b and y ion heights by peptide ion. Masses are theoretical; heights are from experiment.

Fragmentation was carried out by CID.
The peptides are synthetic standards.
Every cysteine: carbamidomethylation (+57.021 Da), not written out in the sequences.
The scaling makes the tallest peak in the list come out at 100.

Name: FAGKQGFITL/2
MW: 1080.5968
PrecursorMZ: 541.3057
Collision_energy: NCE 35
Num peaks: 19
219.113 21 b2
233.150 61 y2
276.134 2 b3
346.234 12 y3
404.229 10 b4
425.235 9 b8^2+
432.253 3 y8^2+
467.771 8 y9^2+
475.758 100 b9^2+
493.302 3 y4
532.288 52 b5
589.309 5 b6
678.382 11 y6
736.378 30 b7
806.477 3 y7
849.462 99 b8
863.499 54 y8
934.536 5 y9
950.509 9 b9

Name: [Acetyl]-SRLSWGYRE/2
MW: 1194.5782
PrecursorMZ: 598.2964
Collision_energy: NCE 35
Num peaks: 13
286.151 5 b2
304.162 1 y2
399.235 1 b3
467.225 2 y3
486.267 4 b4
524.246 25 y4
533.775 100 y8^2+
672.346 6 b5
710.326 10 y5
729.368 9 b6
797.358 15 y6
892.431 10 b7
910.442 13 y7

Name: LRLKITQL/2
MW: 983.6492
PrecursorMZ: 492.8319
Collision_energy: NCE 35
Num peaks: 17
260.160 14 y2
270.192 23 b2
312.731 3 b5^2+
358.239 8 y6^2+
361.208 18 y3
363.255 8 b6^2+
383.277 8 b3
427.285 74 b7^2+
436.290 100 y7^2+
474.292 8 y4
511.371 29 b4
602.387 4 y5
624.456 56 b5
715.471 22 y6
725.503 36 b6
853.562 23 b7
871.572 3 y7

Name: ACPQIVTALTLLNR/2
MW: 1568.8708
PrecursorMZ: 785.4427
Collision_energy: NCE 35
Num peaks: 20
289.162 3 y2
402.246 6 y3
457.186 1 b4
515.330 6 y4
557.353 1 y10^2+
570.270 6 b5
616.378 9 y5
669.909 100 y12^2+
729.462 8 y6
770.387 3 b7
800.499 5 y7
841.424 5 b8
901.547 13 y8
954.508 6 b9
1000.615 16 y9
1055.555 3 b10
1113.699 4 y10
1168.639 2 b11
1281.724 3 b12
1338.810 11 y12

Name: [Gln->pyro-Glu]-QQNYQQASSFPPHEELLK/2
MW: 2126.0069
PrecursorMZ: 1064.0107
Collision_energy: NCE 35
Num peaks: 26
354.141 7 b3
502.324 2 y4
517.204 17 b4
631.366 3 y5
645.263 6 b5
768.425 7 y6
773.321 16 b6
805.912 1 y14^2+
844.358 47 b7
865.478 8 y7
887.444 3 y15^2+
931.390 7 b8
944.465 7 y16^2+
962.531 100 y8
990.958 1 b17^2+
1109.599 12 y9
1196.631 12 y10
1283.663 22 y11
1354.700 15 y12
1482.759 6 y13
1496.655 2 b13
1610.817 2 y14
1625.698 2 b14
1754.740 1 b15
1867.825 2 b16
1980.909 5 b17

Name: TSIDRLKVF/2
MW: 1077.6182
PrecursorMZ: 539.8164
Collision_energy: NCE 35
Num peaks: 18
166.086 2 y1
189.087 3 b2
265.155 11 y2
389.235 1 y6^2+
393.250 3 y3
407.743 7 b7^2+
417.198 4 b4
445.777 11 y7^2+
457.277 100 b8^2+
489.293 5 y8^2+
506.334 3 y4
573.299 2 b5
662.435 6 y5
686.383 6 b6
777.462 5 y6
814.478 31 b7
890.546 5 y7
913.547 3 b8

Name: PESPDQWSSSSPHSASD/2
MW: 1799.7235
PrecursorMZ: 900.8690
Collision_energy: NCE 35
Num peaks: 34
314.135 24 b3
379.146 2 y4
394.164 5 y8^2+
411.187 11 b4
437.680 2 y9^2+
481.197 6 y10^2+
516.205 24 y5
526.214 40 b5
613.258 86 y6
638.265 6 y12^2+
654.273 32 b6
695.779 10 y13^2+
700.290 44 y7
711.800 56 b13^2+
744.305 25 y14^2+
755.316 62 b14^2+
787.322 98 y8
790.834 29 b15^2+
834.350 76 b16^2+
840.352 54 b7
852.343 19 y16^2+
874.354 56 y9
927.384 27 b8
961.386 100 y10
1014.416 14 b9
1101.448 21 b10
1147.465 70 y11
1188.480 32 b11
1275.524 32 y12
1285.533 3 b12
1390.551 6 y13
1422.592 11 b13
1487.603 46 y14
1574.635 29 y15

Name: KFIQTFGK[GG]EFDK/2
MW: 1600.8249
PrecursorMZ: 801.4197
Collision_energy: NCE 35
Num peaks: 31
262.140 9 y2
276.171 8 b2
383.218 3 b6^2+
389.255 25 b3
409.208 24 y3
411.729 2 b7^2+
419.209 2 y6^2+
492.743 2 y7^2+
517.313 9 b4
538.251 26 y4
543.267 2 y8^2+
597.319 8 b9^2+
607.296 7 y9^2+
618.361 12 b5
663.838 14 y10^2+
670.854 14 b10^2+
728.367 67 b11^2+
737.372 67 y11^2+
765.429 46 b6
780.389 31 y5
822.451 8 b7
837.410 80 y6
984.479 79 y7
1064.589 26 b8
1085.526 100 y8
1193.631 29 b9
1213.585 44 y9
1326.669 51 y10
1340.700 20 b10
1455.727 36 b11
1473.737 36 y11

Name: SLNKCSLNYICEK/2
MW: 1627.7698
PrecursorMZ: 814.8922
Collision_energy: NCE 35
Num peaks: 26
276.155 3 y2
315.166 3 b3
436.186 45 y3
443.261 7 b4
540.761 2 b9^2+
549.270 24 y4
603.292 27 b5
657.813 40 y10^2+
677.318 2 b11^2+
690.324 7 b6
712.333 23 y5
714.834 79 y11^2+
741.839 8 b12^2+
771.376 6 y12^2+
803.408 12 b7
826.376 26 y6
917.451 9 b8
939.460 17 y7
1026.492 57 y8
1080.514 11 b9
1186.523 100 y9
1193.598 24 b10
1314.618 8 y10
1353.629 8 b11
1428.661 4 y11
1482.672 8 b12

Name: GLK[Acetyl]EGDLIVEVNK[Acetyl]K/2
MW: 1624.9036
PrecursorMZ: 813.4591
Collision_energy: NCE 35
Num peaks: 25
317.218 9 y2
341.218 20 b3
431.261 47 y3
470.261 10 b4
527.282 3 b5
530.330 34 y4
642.309 12 b6
643.354 3 y11^2+
659.372 90 y5
728.406 46 y12^2+
740.406 2 b13^2+
755.393 30 b7
758.441 100 y6
784.948 2 y13^2+
868.477 56 b8
871.525 50 y7
967.546 58 b9
984.609 22 y8
1096.589 27 b10
1099.636 11 y9
1156.657 42 y10
1195.657 53 b11
1285.700 47 y11
1309.700 11 b12
1479.805 14 b13

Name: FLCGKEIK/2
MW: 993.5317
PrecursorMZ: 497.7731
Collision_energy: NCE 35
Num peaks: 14
147.113 3 y1
260.197 43 y2
261.160 17 b2
368.178 29 b6^2+
389.239 3 y3
421.190 11 b3
424.720 20 b7^2+
517.334 2 y4
574.356 24 y5
606.307 8 b5
734.387 93 y6
735.349 100 b6
847.471 4 y7
848.433 22 b7

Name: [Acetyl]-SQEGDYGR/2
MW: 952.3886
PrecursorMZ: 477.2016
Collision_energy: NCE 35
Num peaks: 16
175.119 11 y1
232.140 13 y2
255.619 6 y4^2+
258.108 22 b2
284.130 2 y5^2+
387.151 45 b3
395.204 25 y3
412.680 92 y7^2+
444.173 33 b4
510.231 16 y4
559.199 16 b5
567.252 100 y5
696.295 41 y6
722.263 11 b6
779.284 7 b7
824.353 5 y7